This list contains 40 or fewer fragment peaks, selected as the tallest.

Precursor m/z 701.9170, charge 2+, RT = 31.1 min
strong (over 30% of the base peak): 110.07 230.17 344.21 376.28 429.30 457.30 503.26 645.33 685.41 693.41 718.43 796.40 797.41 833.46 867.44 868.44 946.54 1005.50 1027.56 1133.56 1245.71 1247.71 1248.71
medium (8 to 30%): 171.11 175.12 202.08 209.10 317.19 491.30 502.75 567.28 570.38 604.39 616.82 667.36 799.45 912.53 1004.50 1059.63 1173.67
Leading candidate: (+229.16)-NIIDNLDK(+229.16) (99%)
Modifications: a TMT 6/10/11-plex tag on the N-terminus and a TMT 6/10/11-plex tag on K8; Calculated mass: 1401.8233 Da; Matched intensity: 50%; Cleavages seen: 7 of 7; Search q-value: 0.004; Specificity: one end was not made by the enzyme
Peak assignments:
whole tag	230.17
b1+	344.21
y1+	376.28
a2+	429.30
b2+	457.30
y2+	491.30
b3+	570.38
y3+	604.39
b4+	685.41
prec-NH3++	693.41
y4+	718.43
b5+	799.45
y5+	833.46
b6+	912.53
y6+	946.54
b7+	1027.56
y7+	1059.63

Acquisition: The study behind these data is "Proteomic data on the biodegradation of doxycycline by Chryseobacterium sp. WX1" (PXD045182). The specimen is from Chryseobacterium sp. P567. Experimental condition: strain: WX1; material: cells; time: 24 h; medium: doxycycline degradation medium. Proteins were digested with trypsin. Instrument: Orbitrap Exploris 480, HCD.